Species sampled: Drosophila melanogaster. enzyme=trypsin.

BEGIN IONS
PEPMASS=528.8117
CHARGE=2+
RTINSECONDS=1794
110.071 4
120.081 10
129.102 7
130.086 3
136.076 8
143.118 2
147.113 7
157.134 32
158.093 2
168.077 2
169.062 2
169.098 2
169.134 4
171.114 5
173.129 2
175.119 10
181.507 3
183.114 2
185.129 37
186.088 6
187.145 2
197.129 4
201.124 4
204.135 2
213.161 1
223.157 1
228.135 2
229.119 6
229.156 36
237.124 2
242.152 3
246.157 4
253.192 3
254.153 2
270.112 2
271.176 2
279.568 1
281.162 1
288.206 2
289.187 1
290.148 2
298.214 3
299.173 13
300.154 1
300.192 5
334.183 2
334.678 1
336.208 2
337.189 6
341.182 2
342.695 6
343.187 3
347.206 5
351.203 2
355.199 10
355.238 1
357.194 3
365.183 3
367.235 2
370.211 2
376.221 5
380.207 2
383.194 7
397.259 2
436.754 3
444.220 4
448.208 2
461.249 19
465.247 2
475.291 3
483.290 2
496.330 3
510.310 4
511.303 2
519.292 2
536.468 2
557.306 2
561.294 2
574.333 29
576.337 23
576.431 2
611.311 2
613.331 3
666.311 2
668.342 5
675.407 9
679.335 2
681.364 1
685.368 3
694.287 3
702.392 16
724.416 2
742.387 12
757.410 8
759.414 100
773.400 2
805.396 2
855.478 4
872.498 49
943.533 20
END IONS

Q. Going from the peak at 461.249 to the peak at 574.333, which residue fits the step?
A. Subtraction gives 113.084, which matches the residue mass of leucine or isoleucine (L/I) (113.084).

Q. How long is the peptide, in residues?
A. The peptide is 10 residues long.

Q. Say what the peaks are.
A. y1 175.119 | y2 246.157 | y3 347.206 | y4 461.249 | y5 574.333 | y6 702.392 | y7 759.414 | y7²⁺ 380.207 | y8 872.498 | y8²⁺ 436.754 | y9 943.533 | b2 185.129 | b3 298.214 | b4 355.238 | b5 483.290 | y1-NH3 158.093 | y4-NH3 444.220 | y5-NH3 557.306 | y6-NH3 685.368 | y6-H2O²⁺ 342.695 | y6-NH3²⁺ 343.187 | y7-NH3 742.387 | y8-NH3 855.478 | a2 157.134 | int. LG-CO 143.118 | int. LG 171.114 | int. GQ 186.088 | int. LN 228.135 | int. QL 242.152 | int. LGQ 299.173 | int. ALGQ 370.211

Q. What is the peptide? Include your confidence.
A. {"LALGQLNTAR": "99%"}